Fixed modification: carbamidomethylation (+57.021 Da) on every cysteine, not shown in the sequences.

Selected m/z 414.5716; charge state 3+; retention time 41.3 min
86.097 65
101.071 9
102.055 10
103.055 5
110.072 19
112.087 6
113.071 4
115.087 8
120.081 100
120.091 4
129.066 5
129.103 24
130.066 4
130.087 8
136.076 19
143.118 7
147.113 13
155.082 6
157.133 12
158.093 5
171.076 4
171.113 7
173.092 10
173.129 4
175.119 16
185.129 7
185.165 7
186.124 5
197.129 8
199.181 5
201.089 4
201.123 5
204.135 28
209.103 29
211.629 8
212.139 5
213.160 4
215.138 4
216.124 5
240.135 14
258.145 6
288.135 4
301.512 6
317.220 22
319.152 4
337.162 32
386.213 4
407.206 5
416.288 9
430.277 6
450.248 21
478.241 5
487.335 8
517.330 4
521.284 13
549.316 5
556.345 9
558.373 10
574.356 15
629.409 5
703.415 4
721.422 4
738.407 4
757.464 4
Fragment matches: 147.113 -> y1, 204.135 -> y2, 317.220 -> y3, 416.288 -> y4, 517.330 -> y5, 574.356 -> y6, 721.422 -> y7, 209.103 -> b2, 337.162 -> b3, 450.248 -> b4, 521.284 -> b5, 129.103 -> y1-18, 130.087 -> y1-17, 186.124 -> y2-18, 556.345 -> y6-18, 703.415 -> y7-18, 319.152 -> b3-18, 143.118 -> internal LG-28, 157.133 -> internal LA-28, 171.113 -> internal LG, 173.129 -> internal TV-28, 185.129 -> internal LA, 185.165 -> internal VL-28, 201.123 -> internal TV, 213.160 -> internal VL, 240.135 -> internal GTV-18, 258.145 -> internal GTV, 86.097 -> imm(L/I), 101.071 -> imm(Q), 110.072 -> imm(H), 120.081 -> imm(F)
Putative IDs:
- AHQLAFGTVLGK (confidence 99%)
Modifications: none; Formula: C57H92N16O15; Precursor mass error: +0.1 ppm; Bonds covered: 10 of 11; From protein: Arginine--tRNA ligase (argS, A0ABY6ID67); Measured neutral mass: 1240.693 Da; Residues whose order the peaks leave open: A1-H2

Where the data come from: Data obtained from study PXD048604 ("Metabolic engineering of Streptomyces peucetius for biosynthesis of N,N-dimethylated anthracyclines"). organism=Streptomyces peucetius subsp. caesius. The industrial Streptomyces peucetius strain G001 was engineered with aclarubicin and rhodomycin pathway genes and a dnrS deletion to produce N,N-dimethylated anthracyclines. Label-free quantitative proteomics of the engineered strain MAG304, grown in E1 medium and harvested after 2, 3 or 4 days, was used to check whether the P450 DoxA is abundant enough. Digestion: trypsin. Precursors were fragmented using HCD; instrument: Q Exactive HF.